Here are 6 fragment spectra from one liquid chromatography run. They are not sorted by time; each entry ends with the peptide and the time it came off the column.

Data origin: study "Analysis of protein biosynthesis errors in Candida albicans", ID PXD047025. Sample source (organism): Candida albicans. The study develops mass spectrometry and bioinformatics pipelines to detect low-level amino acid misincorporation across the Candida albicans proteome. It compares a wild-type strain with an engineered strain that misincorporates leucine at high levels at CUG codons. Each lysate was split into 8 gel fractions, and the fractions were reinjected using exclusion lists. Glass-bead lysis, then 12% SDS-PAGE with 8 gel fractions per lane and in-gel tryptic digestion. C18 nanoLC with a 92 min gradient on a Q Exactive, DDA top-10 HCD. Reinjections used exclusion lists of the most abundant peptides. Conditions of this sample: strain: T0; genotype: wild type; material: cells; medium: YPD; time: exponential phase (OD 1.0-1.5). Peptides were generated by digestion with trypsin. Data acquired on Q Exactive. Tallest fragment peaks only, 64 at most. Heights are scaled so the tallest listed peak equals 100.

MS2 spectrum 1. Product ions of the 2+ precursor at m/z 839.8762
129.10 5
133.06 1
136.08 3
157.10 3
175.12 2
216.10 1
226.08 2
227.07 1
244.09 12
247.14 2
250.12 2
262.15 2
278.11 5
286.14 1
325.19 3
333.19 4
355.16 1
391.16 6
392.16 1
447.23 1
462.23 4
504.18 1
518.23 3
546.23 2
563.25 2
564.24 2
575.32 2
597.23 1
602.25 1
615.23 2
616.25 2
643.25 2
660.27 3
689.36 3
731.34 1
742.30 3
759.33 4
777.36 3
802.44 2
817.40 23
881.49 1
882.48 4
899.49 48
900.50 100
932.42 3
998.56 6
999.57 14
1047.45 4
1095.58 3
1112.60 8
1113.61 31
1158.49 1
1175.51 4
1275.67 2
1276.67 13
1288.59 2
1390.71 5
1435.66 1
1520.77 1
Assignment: DQFLQDDPSWGQSR (confidence 0.99)
Labelled peaks:
129.10 5 unassigned
133.06 1 unassigned
136.08 3 unassigned
157.10 3 unassigned
175.12 2 y1
216.10 1 a2
226.08 2 b2-H2O
227.07 1 b2-NH3
244.09 12 b2
247.14 2 unassigned
250.12 2 unassigned
262.15 2 y2
278.11 5 unassigned
286.14 1 unassigned
325.19 3 unassigned
333.19 4 unassigned
355.16 1 unassigned
391.16 6 b3
392.16 1 unassigned
447.23 1 y4
462.23 4 unassigned
504.18 1 unassigned
518.23 3 unassigned
546.23 2 unassigned
563.25 2 unassigned
564.24 2 unassigned
575.32 2 unassigned
597.23 1 unassigned
602.25 1 unassigned
615.23 2 unassigned
616.25 2 unassigned
643.25 2 unassigned
660.27 3 unassigned
689.36 3 unassigned
731.34 1 unassigned
742.30 3 unassigned
759.33 4 unassigned
777.36 3 unassigned
802.44 2 unassigned
817.40 23 y7
881.49 1 unassigned
882.48 4 unassigned
899.49 48 unassigned
900.50 100 unassigned
932.42 3 y8
998.56 6 unassigned
999.57 14 unassigned
1047.45 4 y9
1095.58 3 unassigned
1112.60 8 unassigned
1113.61 31 unassigned
1158.49 1 y10-NH3
1175.51 4 y10
1275.67 2 unassigned
1276.67 13 unassigned
1288.59 2 y11
1390.71 5 unassigned
1435.66 1 y12
1520.77 1 unassigned
tR = 51.7 min

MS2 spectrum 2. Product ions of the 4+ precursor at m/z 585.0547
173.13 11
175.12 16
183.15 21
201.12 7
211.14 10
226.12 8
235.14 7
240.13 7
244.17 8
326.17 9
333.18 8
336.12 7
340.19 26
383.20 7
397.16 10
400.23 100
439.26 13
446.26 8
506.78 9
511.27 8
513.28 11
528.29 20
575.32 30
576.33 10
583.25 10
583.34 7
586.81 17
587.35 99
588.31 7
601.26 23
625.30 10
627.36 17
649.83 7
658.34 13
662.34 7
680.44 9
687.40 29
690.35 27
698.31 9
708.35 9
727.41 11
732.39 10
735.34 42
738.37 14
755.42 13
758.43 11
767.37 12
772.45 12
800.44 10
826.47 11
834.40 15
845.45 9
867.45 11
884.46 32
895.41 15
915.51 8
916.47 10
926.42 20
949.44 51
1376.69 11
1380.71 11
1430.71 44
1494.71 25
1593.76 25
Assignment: LKPLEVYDGM[Oxidation]YKEQVQPQR (confidence 0.99)
Labelled peaks:
173.13 11 unassigned
175.12 16 y1
183.15 21 unassigned
201.12 7 unassigned
211.14 10 unassigned
226.12 8 unassigned
235.14 7 unassigned
240.13 7 unassigned
244.17 8 unassigned
326.17 9 unassigned
333.18 8 unassigned
336.12 7 internal YDG
340.19 26 internal PLE
383.20 7 y3-NH3
397.16 10 unassigned
400.23 100 y3
439.26 13 internal PLEV
446.26 8 unassigned
506.78 9 y8++
511.27 8 y4-NH3
513.28 11 unassigned
528.29 20 y4
575.32 30 unassigned
576.33 10 unassigned
583.25 10 unassigned
583.34 7 unassigned
586.81 17 unassigned
587.35 99 unassigned
588.31 7 y9++
601.26 23 unassigned
625.30 10 unassigned
627.36 17 y5
649.83 7 unassigned
658.34 13 y11-CH4SO++
662.34 7 unassigned
680.44 9 b6
687.40 29 unassigned
690.35 27 y11++
698.31 9 unassigned
708.35 9 unassigned
727.41 11 unassigned
732.39 10 unassigned
735.34 42 unassigned
738.37 14 unassigned
755.42 13 y6
758.43 11 unassigned
767.37 12 unassigned
772.45 12 unassigned
800.44 10 unassigned
826.47 11 b7-NH3
834.40 15 unassigned
845.45 9 unassigned
867.45 11 y7-NH3
884.46 32 y7
895.41 15 unassigned
915.51 8 unassigned
916.47 10 unassigned
926.42 20 unassigned
949.44 51 unassigned
1376.69 11 unassigned
1380.71 11 unassigned
1430.71 44 y12-CH4SO
1494.71 25 y12
1593.76 25 y13-CH4SO
tR = 38.4 min

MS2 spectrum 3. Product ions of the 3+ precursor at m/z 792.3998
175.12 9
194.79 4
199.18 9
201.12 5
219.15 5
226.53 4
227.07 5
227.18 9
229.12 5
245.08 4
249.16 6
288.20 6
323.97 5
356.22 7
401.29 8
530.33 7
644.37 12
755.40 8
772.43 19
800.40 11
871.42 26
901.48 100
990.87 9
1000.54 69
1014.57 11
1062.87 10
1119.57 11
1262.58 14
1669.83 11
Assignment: ILEMGQQAFEDIVEQNEILR (confidence 0.99)
Labelled peaks:
175.12 9 y1
194.79 4 unassigned
199.18 9 a2
201.12 5 internal DI-CO
219.15 5 unassigned
226.53 4 unassigned
227.07 5 internal ED-H2O
227.18 9 b2
229.12 5 internal DI
245.08 4 internal ED
249.16 6 unassigned
288.20 6 y2
323.97 5 unassigned
356.22 7 b3
401.29 8 y3
530.33 7 y4
644.37 12 y5
755.40 8 y6-NH3
772.43 19 y6
800.40 11 b7
871.42 26 unassigned
901.48 100 y7
990.87 9 unassigned
1000.54 69 y8
1014.57 11 unassigned
1062.87 10 unassigned
1119.57 11 unassigned
1262.58 14 b11
1669.83 11 unassigned
tR = 83.0 min

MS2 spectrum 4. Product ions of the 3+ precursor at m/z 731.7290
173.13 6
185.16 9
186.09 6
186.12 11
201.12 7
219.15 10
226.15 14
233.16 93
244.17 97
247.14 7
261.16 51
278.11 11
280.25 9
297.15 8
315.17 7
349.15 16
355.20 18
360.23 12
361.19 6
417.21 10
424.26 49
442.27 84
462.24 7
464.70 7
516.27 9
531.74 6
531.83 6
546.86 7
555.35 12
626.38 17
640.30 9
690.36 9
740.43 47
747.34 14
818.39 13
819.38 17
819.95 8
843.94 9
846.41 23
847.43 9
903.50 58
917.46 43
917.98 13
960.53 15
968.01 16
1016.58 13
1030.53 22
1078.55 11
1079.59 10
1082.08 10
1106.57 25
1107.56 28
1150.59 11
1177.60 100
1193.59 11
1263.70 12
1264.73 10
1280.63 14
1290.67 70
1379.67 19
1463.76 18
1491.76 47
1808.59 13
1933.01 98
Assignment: FLVFERANEAIYNAIPTPK (confidence 0.99)
Labelled peaks:
173.13 6 unassigned
185.16 9 unassigned
186.09 6 internal AN
186.12 11 unassigned
201.12 7 unassigned
219.15 10 internal VF-CO
226.15 14 y2-H2O
233.16 93 a2
244.17 97 y2
247.14 7 internal VF
261.16 51 b2
278.11 11 internal YN
280.25 9 unassigned
297.15 8 unassigned
315.17 7 unassigned
349.15 16 internal YNA
355.20 18 unassigned
360.23 12 b3
361.19 6 unassigned
417.21 10 unassigned
424.26 49 y4-H2O
442.27 84 y4
462.24 7 internal AIYN
464.70 7 unassigned
516.27 9 unassigned
531.74 6 unassigned
531.83 6 unassigned
546.86 7 unassigned
555.35 12 y5
626.38 17 y6
640.30 9 unassigned
690.36 9 unassigned
740.43 47 y7
747.34 14 unassigned
818.39 13 unassigned
819.38 17 unassigned
819.95 8 unassigned
843.94 9 y15++
846.41 23 unassigned
847.43 9 unassigned
903.50 58 y8
917.46 43 unassigned
917.98 13 unassigned
960.53 15 unassigned
968.01 16 unassigned
1016.58 13 y9
1030.53 22 unassigned
1078.55 11 unassigned
1079.59 10 unassigned
1082.08 10 unassigned
1106.57 25 b9
1107.56 28 unassigned
1150.59 11 unassigned
1177.60 100 b10
1193.59 11 unassigned
1263.70 12 unassigned
1264.73 10 unassigned
1280.63 14 unassigned
1290.67 70 b11
1379.67 19 unassigned
1463.76 18 unassigned
1491.76 47 unassigned
1808.59 13 unassigned
1933.01 98 y17
tR = 72.1 min

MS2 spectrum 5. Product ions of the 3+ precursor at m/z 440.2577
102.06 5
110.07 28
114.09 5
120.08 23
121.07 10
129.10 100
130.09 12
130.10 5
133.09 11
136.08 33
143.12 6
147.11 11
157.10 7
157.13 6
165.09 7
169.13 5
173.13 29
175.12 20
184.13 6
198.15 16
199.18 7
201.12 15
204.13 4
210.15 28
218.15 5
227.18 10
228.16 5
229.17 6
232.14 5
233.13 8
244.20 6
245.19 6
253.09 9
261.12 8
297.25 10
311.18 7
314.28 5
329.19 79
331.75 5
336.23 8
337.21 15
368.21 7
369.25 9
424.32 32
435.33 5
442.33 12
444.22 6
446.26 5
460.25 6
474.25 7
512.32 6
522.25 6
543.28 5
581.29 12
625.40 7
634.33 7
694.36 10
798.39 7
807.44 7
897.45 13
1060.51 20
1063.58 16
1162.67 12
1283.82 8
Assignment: GVVKQIIHDPGR (confidence 0.99)
Labelled peaks:
102.06 5 unassigned
110.07 28 Imm-H
114.09 5 unassigned
120.08 23 unassigned
121.07 10 unassigned
129.10 100 a2
130.09 12 unassigned
130.10 5 unassigned
133.09 11 unassigned
136.08 33 unassigned
143.12 6 unassigned
147.11 11 unassigned
157.10 7 b2
157.13 6 unassigned
165.09 7 unassigned
169.13 5 unassigned
173.13 29 unassigned
175.12 20 y1
184.13 6 unassigned
198.15 16 unassigned
199.18 7 unassigned
201.12 15 unassigned
204.13 4 unassigned
210.15 28 unassigned
218.15 5 unassigned
227.18 10 unassigned
228.16 5 unassigned
229.17 6 unassigned
232.14 5 y2
233.13 8 unassigned
244.20 6 unassigned
245.19 6 unassigned
253.09 9 unassigned
261.12 8 unassigned
297.25 10 unassigned
311.18 7 y3-H2O
314.28 5 unassigned
329.19 79 y3
331.75 5 unassigned
336.23 8 unassigned
337.21 15 unassigned
368.21 7 unassigned
369.25 9 unassigned
424.32 32 unassigned
435.33 5 unassigned
442.33 12 unassigned
444.22 6 y4
446.26 5 unassigned
460.25 6 unassigned
474.25 7 unassigned
512.32 6 b5
522.25 6 unassigned
543.28 5 unassigned
581.29 12 y5
625.40 7 b6
634.33 7 unassigned
694.36 10 y6
798.39 7 unassigned
807.44 7 y7
897.45 13 unassigned
1060.51 20 unassigned
1063.58 16 y9
1162.67 12 y10
1283.82 8 unassigned
tR = 23.6 min

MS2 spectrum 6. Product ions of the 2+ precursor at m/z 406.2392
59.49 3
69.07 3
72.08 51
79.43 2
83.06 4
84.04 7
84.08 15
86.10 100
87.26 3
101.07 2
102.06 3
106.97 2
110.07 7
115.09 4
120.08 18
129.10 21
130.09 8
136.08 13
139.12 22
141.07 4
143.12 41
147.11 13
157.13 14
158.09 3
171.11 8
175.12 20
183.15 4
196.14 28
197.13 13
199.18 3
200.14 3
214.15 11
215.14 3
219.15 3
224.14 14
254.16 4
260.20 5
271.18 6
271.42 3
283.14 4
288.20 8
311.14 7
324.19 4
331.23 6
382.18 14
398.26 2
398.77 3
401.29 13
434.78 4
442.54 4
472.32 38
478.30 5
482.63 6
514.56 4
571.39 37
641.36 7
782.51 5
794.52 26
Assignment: AVYFALK (confidence 0.98)
Labelled peaks:
59.49 3 unassigned
69.07 3 unassigned
72.08 51 Imm-V
79.43 2 unassigned
83.06 4 unassigned
84.04 7 unassigned
84.08 15 Imm-K-NH3
86.10 100 Imm-L/I
87.26 3 unassigned
101.07 2 unassigned
102.06 3 unassigned
106.97 2 unassigned
110.07 7 unassigned
115.09 4 unassigned
120.08 18 Imm-F
129.10 21 y1-H2O
130.09 8 y1-NH3
136.08 13 Imm-Y
139.12 22 unassigned
141.07 4 unassigned
143.12 41 a2
147.11 13 y1
157.13 14 unassigned
158.09 3 unassigned
171.11 8 b2
175.12 20 unassigned
183.15 4 unassigned
196.14 28 unassigned
197.13 13 unassigned
199.18 3 unassigned
200.14 3 unassigned
214.15 11 unassigned
215.14 3 unassigned
219.15 3 unassigned
224.14 14 unassigned
254.16 4 unassigned
260.20 5 y2
271.18 6 unassigned
271.42 3 unassigned
283.14 4 unassigned
288.20 8 unassigned
311.14 7 unassigned
324.19 4 unassigned
331.23 6 y3
382.18 14 internal YFA
398.26 2 unassigned
398.77 3 unassigned
401.29 13 unassigned
434.78 4 unassigned
442.54 4 unassigned
472.32 38 unassigned
478.30 5 y4
482.63 6 unassigned
514.56 4 unassigned
571.39 37 unassigned
641.36 7 y5
782.51 5 unassigned
794.52 26 unassigned
tR = 41.1 min